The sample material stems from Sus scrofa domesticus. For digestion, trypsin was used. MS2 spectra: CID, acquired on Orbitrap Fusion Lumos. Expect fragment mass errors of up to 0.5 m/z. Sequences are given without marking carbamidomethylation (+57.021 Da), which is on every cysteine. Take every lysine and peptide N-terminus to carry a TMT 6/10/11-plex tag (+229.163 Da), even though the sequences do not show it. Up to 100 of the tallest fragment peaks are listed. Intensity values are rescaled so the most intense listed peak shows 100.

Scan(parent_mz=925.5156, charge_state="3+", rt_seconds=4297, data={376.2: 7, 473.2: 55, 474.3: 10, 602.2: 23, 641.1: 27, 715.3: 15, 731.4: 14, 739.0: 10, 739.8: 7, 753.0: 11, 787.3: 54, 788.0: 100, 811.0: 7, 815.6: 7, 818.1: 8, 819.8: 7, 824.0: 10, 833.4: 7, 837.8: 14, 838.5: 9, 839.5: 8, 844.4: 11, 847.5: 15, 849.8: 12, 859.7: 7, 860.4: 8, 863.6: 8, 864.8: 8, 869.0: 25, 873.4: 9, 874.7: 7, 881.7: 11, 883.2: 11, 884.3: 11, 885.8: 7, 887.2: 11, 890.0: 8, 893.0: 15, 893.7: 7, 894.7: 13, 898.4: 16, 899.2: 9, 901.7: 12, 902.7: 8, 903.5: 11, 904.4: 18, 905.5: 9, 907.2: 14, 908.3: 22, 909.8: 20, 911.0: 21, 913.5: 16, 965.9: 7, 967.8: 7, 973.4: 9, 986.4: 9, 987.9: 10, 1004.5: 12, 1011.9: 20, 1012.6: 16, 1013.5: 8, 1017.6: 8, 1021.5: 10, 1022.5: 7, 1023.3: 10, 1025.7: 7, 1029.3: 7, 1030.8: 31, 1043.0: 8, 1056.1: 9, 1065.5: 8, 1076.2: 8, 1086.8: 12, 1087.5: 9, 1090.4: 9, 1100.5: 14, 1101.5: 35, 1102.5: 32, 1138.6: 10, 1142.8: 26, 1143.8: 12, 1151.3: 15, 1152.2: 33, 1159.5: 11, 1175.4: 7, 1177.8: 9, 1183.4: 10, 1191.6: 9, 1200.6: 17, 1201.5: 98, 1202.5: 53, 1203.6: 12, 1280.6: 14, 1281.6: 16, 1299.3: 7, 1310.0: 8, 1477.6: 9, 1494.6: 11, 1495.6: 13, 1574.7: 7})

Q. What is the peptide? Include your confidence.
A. {"DPSSGQEVATPPVPQLQVLEPK": "secure"}

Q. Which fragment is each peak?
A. y1 at 376.2, y2 at 473.2, y3 at 602.2, y4 at 715.3, y9 at 1280.6, y12^2 at 787.3, y13^2 at 837.8, y14^2 at 873.4, y16^2 at 987.9, b8 at 1029.3, b9 at 1100.5, b10 at 1201.5, b13 at 1494.6, b15^2 at 860.4, b18^2 at 1030.8, b14-17 at 1574.7, y11^2 or b13-18^2 at 739.0, y8 or b10-18 at 1183.4, y2 M+1 at 474.3, b10 M+1 at 1202.5

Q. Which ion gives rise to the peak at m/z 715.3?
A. The signal at m/z 715.3 is annotated y4: the last 4 residues (LEPK), charge 1+.